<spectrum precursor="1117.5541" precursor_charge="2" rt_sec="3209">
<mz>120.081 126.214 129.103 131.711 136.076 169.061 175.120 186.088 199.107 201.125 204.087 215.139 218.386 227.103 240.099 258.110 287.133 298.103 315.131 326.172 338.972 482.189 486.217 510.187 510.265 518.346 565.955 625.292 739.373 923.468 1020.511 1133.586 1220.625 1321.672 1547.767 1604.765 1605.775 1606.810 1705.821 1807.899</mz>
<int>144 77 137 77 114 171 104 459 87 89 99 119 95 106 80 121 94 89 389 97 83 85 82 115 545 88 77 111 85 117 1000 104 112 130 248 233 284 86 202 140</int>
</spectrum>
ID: GQELTTGPETSLPGQLDFTSR (very strong)
Elemental formula: C95H152N26O36 | Calculated mass: 2233.0863 Da | Precursor mass error: +3.3 ppm | Matched intensity: 77% | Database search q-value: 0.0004 | Stretches of unproven order: G1-Q2, L4-T5, P8-E9, G14-L16, F18-S20
Peak assignments: y1 (175.120); y4 (510.265); y5 (625.292); y8 (923.468); y9 (1020.511); y10 (1133.586); y11 (1220.625); y12 (1321.672); y14 (1547.767); y15 (1604.765); y16 (1705.821); b2 (186.088); b3 (315.131); b2-NH3 (169.061); b3-NH3 (298.103); a3 (287.133); internal PE-CO (199.107); internal SL (201.125); internal LT (215.139); internal PE (227.103); internal QE-H2O (240.099); internal QE (258.110); immonium F (120.081); y15 iso1 (1605.775)

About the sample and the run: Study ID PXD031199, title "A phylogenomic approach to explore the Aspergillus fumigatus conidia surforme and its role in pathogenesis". Recorded for this sample: material: conidial surface peptides (trypsin shaving); medium: potato dextrose agar. Protein digestion was performed with trypsin. The instrument used was Q Exactive HF.